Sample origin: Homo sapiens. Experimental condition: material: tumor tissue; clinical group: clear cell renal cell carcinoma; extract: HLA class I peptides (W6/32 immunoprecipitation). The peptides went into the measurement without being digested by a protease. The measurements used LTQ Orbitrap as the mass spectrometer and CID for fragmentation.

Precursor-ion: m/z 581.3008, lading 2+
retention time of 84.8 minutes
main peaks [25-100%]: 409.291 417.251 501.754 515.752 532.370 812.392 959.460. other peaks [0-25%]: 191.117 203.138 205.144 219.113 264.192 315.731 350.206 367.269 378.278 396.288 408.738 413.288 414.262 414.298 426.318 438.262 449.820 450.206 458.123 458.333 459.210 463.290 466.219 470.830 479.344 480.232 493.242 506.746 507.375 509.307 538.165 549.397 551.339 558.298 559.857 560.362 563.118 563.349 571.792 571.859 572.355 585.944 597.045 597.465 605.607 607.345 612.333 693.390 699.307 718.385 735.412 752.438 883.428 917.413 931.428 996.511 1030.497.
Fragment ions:
- 203.138: y2
- 350.206: y3
- 463.290: y4
- 699.307: b6
- 812.392: b7
- 959.460: b8
- 480.232: b8^2
- 1030.497: b9
- 515.752: b9^2
- 506.746: b9-H2O^2
ID: VEHDAFIFAL (0.90)
Modified residues: none | Theoretical neutral mass: 1160.5866 Da | Explained intensity: 24% | Source protein: Nuclear pore complex protein Nup160 (NUP160, Q12769) | Protein's organism: Homo sapiens